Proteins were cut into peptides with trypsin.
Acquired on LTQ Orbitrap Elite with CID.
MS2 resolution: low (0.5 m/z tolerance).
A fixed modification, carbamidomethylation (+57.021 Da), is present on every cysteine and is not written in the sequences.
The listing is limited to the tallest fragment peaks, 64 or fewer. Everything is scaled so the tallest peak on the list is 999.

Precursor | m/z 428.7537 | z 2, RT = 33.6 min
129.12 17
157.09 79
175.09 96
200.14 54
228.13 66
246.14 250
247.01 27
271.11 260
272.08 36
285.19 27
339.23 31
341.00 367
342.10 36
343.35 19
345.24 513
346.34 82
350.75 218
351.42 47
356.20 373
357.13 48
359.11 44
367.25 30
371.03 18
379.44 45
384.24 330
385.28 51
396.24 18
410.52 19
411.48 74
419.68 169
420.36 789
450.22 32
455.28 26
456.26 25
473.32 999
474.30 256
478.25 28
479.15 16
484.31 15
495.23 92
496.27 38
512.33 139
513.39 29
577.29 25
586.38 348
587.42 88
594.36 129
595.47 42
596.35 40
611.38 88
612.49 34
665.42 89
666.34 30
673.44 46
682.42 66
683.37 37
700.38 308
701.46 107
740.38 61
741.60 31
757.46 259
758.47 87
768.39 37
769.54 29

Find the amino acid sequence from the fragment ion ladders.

Given a precursor m/z of 428.7537 and a charge of 2+, the neutral mass equals 855.493 Da.

From a start of water plus a proton (19.018), the y ions read from the C-terminal end:
y1 175.09: +156.07 = R
y2 246.14: +71.05 = A
y3 345.24: +99.10 = V
y4 473.32: +128.08 = K/Q
y5 586.38: +113.06 = L/I
y6 700.38: +114.00 = N
y7 757.46: +57.08 = G
Beyond the last y ion, up to the whole peptide (MH+): 99.04 = V

b ions, from the N-terminus, starting at a proton (1.007):
b? 271.11: +270.10 = possibly N + R (order not shown)
b? 384.24: +113.13 = L/I
b? 512.33: +128.09 = K/Q
b? 611.38: +99.05 = V
b? 682.42: +71.04 = A
From the last b ion up to MH+ less water: 156.07 = R

The spectrum matches VGNLQVAR, whose calculated mass is 855.493 Da. The mass differences alone cannot distinguish L from I or K from Q.

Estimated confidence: confident, 99%
Fragment ions:
129.12: a2
175.09: y1
228.13: y2-H2O
246.14: y2
271.11: b3
345.24: y3
350.75: y6^2+
367.25: b4-NH3
384.24: b4
385.28: b4 isotope
419.68: precursor-H2O^2+
455.28: y4-H2O
473.32: y4
474.30: y4 isotope
495.23: b5-NH3
496.27: b5-NH3 isotope
512.33: b5
513.39: b5 isotope
586.38: y5
587.42: y5 isotope
594.36: b6-NH3
595.47: b6-NH3 isotope
611.38: b6
612.49: b6 isotope
665.42: b7-NH3
666.34: b7-NH3 isotope
682.42: b7
700.38: y6
701.46: y6 isotope
740.38: y7-NH3
757.46: y7
758.47: y7 isotope